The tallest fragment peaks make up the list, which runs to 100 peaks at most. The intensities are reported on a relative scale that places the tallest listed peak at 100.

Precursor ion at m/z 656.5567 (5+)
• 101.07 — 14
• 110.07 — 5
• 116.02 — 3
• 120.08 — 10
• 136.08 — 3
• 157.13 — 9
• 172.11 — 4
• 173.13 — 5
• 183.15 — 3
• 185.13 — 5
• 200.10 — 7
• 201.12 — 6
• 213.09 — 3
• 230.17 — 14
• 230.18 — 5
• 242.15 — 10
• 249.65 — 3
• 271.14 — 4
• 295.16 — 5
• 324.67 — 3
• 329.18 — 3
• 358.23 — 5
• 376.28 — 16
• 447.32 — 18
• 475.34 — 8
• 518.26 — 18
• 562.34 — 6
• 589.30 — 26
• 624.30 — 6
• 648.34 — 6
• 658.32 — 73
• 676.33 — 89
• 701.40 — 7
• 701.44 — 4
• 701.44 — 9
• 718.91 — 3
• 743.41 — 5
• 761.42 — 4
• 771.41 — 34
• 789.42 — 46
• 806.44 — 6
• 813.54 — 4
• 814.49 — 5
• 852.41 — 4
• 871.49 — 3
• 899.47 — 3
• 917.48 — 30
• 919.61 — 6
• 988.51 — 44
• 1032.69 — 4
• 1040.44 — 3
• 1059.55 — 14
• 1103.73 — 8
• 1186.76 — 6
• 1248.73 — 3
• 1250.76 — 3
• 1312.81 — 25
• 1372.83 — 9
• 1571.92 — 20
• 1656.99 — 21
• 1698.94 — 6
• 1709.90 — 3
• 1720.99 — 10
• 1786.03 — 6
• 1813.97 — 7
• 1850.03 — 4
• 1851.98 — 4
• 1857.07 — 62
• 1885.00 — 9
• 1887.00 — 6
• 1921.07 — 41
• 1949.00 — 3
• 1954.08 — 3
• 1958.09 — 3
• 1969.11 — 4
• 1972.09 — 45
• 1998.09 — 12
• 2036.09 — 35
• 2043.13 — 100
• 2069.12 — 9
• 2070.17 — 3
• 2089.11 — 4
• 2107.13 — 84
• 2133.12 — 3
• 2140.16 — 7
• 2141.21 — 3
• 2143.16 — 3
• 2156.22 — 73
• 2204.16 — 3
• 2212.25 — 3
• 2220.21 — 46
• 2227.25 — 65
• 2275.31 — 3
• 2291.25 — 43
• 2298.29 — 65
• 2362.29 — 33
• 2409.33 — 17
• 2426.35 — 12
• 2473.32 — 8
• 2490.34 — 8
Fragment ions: 376.28 is y1, 447.32 is y2, 562.34 is y3, 919.61 is y4, 1032.69 is y5, 1103.73 is y6, 1250.76 is y7, 718.91 is y9++, 1720.99 is y11, 1850.03 is y12, 1921.07 is y13, 2036.09 is y14, 2107.13 is y15, 2220.21 is y16, 2291.25 is y17, 2362.29 is y18, 2490.34 is y19, 358.23 is b1, 518.26 is b2, 589.30 is b3, 676.33 is b4, 789.42 is b5, 917.48 is b6, 988.51 is b7, 1059.55 is b8, 1186.76 is y7-CH4SO, 1372.83 is y9-CH4SO, 1656.99 is y11-CH4SO, 1786.03 is y12-CH4SO, 1857.07 is y13-CH4SO, 1972.09 is y14-CH4SO, 2043.13 is y15-CH4SO, 2089.11 is y15-H2O, 2156.22 is y16-CH4SO, 2227.25 is y17-CH4SO, 2298.29 is y18-CH4SO, 2426.35 is y19-CH4SO, 2473.32 is y19-NH3, 658.32 is b4-H2O, 771.41 is b5-H2O, 899.47 is b6-H2O, 648.34 is a4, 761.42 is a5, 157.13 is int AI-CO, 172.11 is int QA-CO, 173.13 is int SL-CO, 185.13 is int AI, 200.10 is int QA, 201.12 is int SL, 242.15 is int LQ, 271.14 is int QAA, 329.18 is int SLQ, 101.07 is imm(Q), 230.17 is whole tag
Best candidate: (+229.16)-QC(+57.02)ASLQAAIADAEQRGEM(+15.99)ALK(+229.16)DAK(+229.16) (prob. 0.99)
Elemental formula: C129[13C]12H239N36[15N]3O45S2; Monoisotopic mass: 3277.7367 Da; Intensity explained: 83%; Cleavages seen: 21 of 23; Source protein: Keratin, type II cytoskeletal 6C (KRT6C, P48668); Precursor neutral mass: 3277.747 Da

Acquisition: This sample is of Homo sapiens origin. Sample conditions: material: esophageal biopsy; multiplexed: Barrett's esophagus, paired adjacent normal and non-Barrett's control biopsies. enzyme=trypsin. The measurements were made on Q Exactive HF-X. Peaks come from MaxQuant's processed lists, in which most multiply charged fragments are given as 1+.